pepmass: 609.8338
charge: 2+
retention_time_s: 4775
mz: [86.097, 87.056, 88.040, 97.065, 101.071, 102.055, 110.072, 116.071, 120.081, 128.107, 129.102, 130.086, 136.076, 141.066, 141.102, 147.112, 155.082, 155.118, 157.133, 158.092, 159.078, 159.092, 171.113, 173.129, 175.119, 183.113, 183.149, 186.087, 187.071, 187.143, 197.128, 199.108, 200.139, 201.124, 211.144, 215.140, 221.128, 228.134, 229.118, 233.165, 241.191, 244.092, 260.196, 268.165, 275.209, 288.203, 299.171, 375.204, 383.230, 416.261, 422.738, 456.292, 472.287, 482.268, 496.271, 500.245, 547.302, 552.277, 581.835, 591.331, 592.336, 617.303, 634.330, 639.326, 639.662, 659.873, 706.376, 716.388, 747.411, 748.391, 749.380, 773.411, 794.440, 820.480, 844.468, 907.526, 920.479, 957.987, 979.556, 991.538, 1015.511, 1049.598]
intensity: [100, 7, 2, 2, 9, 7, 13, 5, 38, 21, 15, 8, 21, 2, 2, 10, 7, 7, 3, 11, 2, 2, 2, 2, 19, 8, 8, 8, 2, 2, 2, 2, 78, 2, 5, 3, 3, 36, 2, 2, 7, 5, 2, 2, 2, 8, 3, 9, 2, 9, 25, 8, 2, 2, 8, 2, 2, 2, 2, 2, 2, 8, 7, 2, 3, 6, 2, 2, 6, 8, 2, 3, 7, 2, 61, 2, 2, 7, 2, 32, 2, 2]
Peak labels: 86.097 immonium L/I, 87.056 a1, 120.081 immonium F, 158.092 y1-NH3, 159.092 immonium W, 171.113 internal LG, 175.119 y1, 183.149 internal PI-CO, 200.139 a2, 211.144 internal PI, 228.134 b2, 375.204 b3, 416.261 y4, 422.738 y7^2, 496.271 y8^2, 617.303 y5-NH3, 634.330 y5, 747.411 y6, 844.468 y7, 991.538 y8
Best candidate: NIFPIW[Dioxidation]ALGR - 90%
Error: -2.2 ppm; Cleavages seen: 6 of 9; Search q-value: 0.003

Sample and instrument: Organisms in this study: Homo sapiens and Mus musculus. Sample conditions: strain: hiPSC-derived induced neurons; material: induced neurons; time: 3 weeks; extract: postsynaptic density fraction. Enzymatic digestion was performed using trypsin. Instrument: Q Exactive, HCD.